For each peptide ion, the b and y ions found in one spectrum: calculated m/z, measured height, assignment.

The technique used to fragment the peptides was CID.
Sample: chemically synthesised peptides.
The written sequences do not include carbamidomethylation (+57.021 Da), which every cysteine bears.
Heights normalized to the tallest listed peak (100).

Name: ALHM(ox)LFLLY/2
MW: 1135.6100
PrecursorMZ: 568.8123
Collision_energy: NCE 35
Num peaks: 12
182.081 14 y1
235.115 1 b4++
295.165 17 y2
408.249 8 y3
421.733 17 b7++
469.223 2 b4
478.275 100 b8++
555.318 2 y4
582.307 3 b5
729.375 12 b6
842.459 49 b7
955.543 51 b8

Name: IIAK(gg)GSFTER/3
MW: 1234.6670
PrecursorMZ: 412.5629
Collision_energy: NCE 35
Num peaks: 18
175.119 2 y1
227.175 20 b2
270.679 3 b4++
276.642 3 y4++
298.213 2 b3
299.190 3 b5++
304.162 2 y2
320.158 5 y5++
342.706 3 b6++
405.209 6 y3
469.738 6 y7++
505.257 100 y8++
540.350 1 b4
552.278 8 y4
561.799 24 y9++
597.372 7 b5
639.310 2 y5
696.331 4 y6

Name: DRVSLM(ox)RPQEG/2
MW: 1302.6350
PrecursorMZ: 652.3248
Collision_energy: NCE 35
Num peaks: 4
430.193 11 y4
586.294 5 y5
594.811 100 y10++
614.809 11 b10++

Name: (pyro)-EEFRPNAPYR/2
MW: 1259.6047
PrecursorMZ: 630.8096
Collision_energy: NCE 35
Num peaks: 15
321.156 2 b5++
359.188 3 y6++
388.150 2 b3
413.696 3 b7++
435.235 16 y3
437.238 3 y7++
506.272 10 y4
510.772 100 y8++
544.251 27 b4
620.315 4 y5
717.368 85 y6
755.347 11 b6
826.384 32 b7
923.437 2 b8
1086.500 20 b9

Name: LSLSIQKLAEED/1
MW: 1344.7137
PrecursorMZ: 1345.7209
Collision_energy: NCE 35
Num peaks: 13
514.324 2 b5
642.382 7 b6
704.346 22 y6
770.477 19 b7
832.405 6 y7
883.561 82 b8
945.489 6 y8
954.598 71 b9
1032.521 9 y9
1083.641 91 b10
1145.605 8 y10
1212.683 100 b11
1232.637 3 y11

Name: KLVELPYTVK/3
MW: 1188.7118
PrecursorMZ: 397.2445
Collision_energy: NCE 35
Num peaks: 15
147.113 1 y1
235.652 1 b4++
292.194 11 b5++
304.176 100 y5++
340.721 5 b6++
341.255 4 b3
347.229 4 y3
360.718 4 y6++
422.252 2 b7++
470.297 50 b4
472.776 7 b8++
510.292 12 y4
531.316 2 y9++
583.381 46 b5
607.345 55 y5

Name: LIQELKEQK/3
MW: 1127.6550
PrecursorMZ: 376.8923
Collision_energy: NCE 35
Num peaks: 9
227.175 11 b2
275.171 3 y2
323.200 13 y5++
355.234 1 b3
387.721 1 y6++
427.753 2 b7++
451.751 100 y7++
484.277 3 b4
508.293 23 y8++

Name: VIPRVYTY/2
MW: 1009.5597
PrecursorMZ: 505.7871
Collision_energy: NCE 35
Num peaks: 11
182.081 6 y1
213.160 27 b2
283.129 6 y2
399.711 58 y6++
415.250 4 b7++
446.192 1 y3
565.382 2 b5
701.362 3 y5
728.445 7 b6
798.414 100 y6
829.493 7 b7

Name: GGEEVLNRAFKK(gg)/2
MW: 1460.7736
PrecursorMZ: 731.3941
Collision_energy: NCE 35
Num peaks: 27
244.093 3 b3
261.156 50 y1
373.135 10 b4
389.251 36 y2
428.220 2 b8++
439.254 2 y6++
472.204 9 b5
495.796 8 y7++
536.319 20 y3
537.272 4 b10++
545.330 27 y8++
585.288 6 b6
601.320 16 b11++
607.356 15 y4
609.851 44 y9++
674.373 39 y10++
699.331 5 b7
702.883 23 y11++
763.457 15 y5
855.432 23 b8
877.500 40 y6
926.469 30 b9
990.584 45 y7
1073.537 73 b10
1089.653 10 y8
1201.632 100 b11
1218.695 3 y9

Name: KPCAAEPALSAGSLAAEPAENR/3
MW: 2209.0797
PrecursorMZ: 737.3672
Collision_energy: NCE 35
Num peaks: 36
289.162 3 y2
329.155 2 b6++
418.204 2 y3
457.223 2 b4
489.242 2 y4
513.258 1 b10++
528.260 5 b5
529.267 13 y10++
548.776 2 b11++
577.287 3 b12++
586.294 94 y5
620.803 5 b13++
636.813 1 y13++
657.302 11 b6
677.345 25 b14++
693.355 1 y14++
712.864 54 b15++
715.337 52 y6
728.873 8 y15++
748.382 13 b16++
754.355 1 b7
786.374 52 y7
812.904 100 b17++
825.392 3 b8
841.921 2 y17++
857.411 43 y8
861.430 3 b18++
896.949 4 b19++
938.476 3 b9
961.470 10 b20++
970.495 5 y9
1018.491 4 b21++
1025.508 2 b10
1057.527 2 y10
1096.546 5 b11
1114.549 3 y11

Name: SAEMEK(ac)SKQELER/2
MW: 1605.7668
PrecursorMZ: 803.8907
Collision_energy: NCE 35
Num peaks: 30
288.119 7 b3
304.162 8 y2
359.657 2 b6++
401.725 3 y6++
417.246 26 y3
419.159 4 b4
467.221 1 b8++
530.293 22 y8++
531.250 3 b9++
546.288 35 y4
548.202 10 b5
594.815 11 y9++
595.772 2 b10++
652.314 7 b11++
660.335 90 y10++
674.347 68 y5
716.835 9 b12++
718.308 16 b6
724.856 43 y11++
760.375 12 y12++
889.474 100 y7
933.435 5 b8
1059.579 60 y8
1061.493 18 b9
1188.622 36 y9
1190.536 15 b10
1303.620 7 b11
1319.662 13 y10
1432.662 18 b12
1448.705 3 y11